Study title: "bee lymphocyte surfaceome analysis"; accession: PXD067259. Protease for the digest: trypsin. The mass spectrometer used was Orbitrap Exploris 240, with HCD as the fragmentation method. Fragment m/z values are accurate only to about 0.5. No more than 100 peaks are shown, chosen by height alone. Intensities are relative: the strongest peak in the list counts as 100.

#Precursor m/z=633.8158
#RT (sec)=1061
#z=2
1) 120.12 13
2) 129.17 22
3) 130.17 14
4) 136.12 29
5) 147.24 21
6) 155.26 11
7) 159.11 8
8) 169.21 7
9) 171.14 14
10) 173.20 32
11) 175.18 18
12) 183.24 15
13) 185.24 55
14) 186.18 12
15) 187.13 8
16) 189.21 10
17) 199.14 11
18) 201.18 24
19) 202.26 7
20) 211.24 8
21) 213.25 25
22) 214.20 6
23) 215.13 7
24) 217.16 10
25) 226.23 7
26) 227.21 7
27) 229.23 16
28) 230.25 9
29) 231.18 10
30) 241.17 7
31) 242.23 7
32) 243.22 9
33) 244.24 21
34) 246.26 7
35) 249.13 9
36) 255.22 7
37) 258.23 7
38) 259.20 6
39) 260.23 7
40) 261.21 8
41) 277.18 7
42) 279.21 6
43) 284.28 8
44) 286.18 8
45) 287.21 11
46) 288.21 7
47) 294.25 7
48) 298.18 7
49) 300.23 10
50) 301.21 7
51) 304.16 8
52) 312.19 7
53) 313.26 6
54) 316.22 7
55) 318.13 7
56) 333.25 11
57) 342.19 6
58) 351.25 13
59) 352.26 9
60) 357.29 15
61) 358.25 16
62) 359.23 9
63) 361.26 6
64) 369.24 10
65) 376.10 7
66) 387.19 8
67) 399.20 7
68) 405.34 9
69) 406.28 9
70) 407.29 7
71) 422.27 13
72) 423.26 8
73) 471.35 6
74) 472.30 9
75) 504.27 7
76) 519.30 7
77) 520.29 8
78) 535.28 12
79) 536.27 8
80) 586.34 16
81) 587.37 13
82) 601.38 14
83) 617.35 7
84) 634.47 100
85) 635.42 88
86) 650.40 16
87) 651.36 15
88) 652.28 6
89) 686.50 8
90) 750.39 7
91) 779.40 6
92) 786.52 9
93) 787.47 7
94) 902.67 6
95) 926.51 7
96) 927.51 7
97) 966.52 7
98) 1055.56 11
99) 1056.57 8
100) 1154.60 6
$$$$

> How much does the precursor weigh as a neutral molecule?
Take the m/z, subtract 1.00728, multiply what remains by 2, and you get 1265.617 Da.

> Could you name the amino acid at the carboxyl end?
The residue is lysine (K).

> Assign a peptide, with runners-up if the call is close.
LSTDTVDIAGM[Oxidation]K, probability 99%

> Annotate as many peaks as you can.
y1-H2O (129.17) | y1 (147.24) | a2 (173.20) | b2-H2O (183.24) | b2 (201.18) | y2-NH3 (277.18) | b3-H2O (284.28) | y2 (294.25) | y3-H2O (333.25) | y3 (351.25) | b4-H2O (399.20) | y4 (422.27) | y5 (535.28) | b6 (617.35) | y6 (650.40)

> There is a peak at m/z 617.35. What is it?
mz=617.35; ion=b6; description=the first 6 residues (LSTDTV), charge 1+

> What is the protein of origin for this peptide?
Lysosomal aspartic protease (409341, A0A7M7R743), residues 137 to 148.

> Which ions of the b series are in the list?
b2 and b6.